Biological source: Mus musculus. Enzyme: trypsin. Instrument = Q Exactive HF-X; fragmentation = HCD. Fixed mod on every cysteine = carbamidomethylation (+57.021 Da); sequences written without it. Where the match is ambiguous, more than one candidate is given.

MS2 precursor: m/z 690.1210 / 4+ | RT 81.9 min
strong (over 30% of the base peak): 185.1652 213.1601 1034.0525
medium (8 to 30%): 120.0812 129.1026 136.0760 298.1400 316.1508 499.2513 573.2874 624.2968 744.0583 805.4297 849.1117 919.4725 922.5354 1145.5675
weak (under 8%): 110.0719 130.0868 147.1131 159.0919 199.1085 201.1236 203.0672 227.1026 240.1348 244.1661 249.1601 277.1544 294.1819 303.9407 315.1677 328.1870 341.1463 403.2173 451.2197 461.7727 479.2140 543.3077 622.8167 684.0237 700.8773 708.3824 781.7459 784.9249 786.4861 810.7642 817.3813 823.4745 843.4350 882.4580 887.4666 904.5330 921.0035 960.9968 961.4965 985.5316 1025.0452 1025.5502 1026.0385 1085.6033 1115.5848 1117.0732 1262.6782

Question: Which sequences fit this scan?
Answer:
1. LVN(+0.98)SLYPEGSKPVKVPENPPSMVFK | probable, 95%

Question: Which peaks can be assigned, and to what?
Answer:
120.0812,imm F
129.1026,y1-H2O
130.0868,y1-NH3
136.0760,imm Y
147.1131,y1
185.1652,a2
199.1085,internal PE-CO
201.1236,internal SL
203.0672,internal N(+0.98)S
213.1601,b2
227.1026,internal PE
277.1544,y2-NH3
294.1819,y2
298.1400,internal N(+0.98)SL-H2O
316.1508,internal N(+0.98)SL
328.1870,b3
341.1463,internal PEN
403.2173,y7(2+)
479.2140,internal N(+0.98)SLY
499.2513,internal PEGSK
573.2874,y10(2+)
622.8167,y11(2+)
708.3824,y6
744.0583,y20(3+)
781.7459,y21(3+)
784.9249,y14(2+)
805.4297,y7
810.7642,y22(3+)
849.1117,y23(3+)
919.4725,y8
921.0035,y17(2+)
985.5316,y18(2+)
1025.0452,y19-H2O(2+)
1025.5502,b19(2+)
1034.0525,y19(2+)
1115.5848,y20(2+)
1145.5675,y10

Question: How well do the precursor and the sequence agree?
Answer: The calculated m/z comes out at 690.1187, for an error of +3.3 ppm.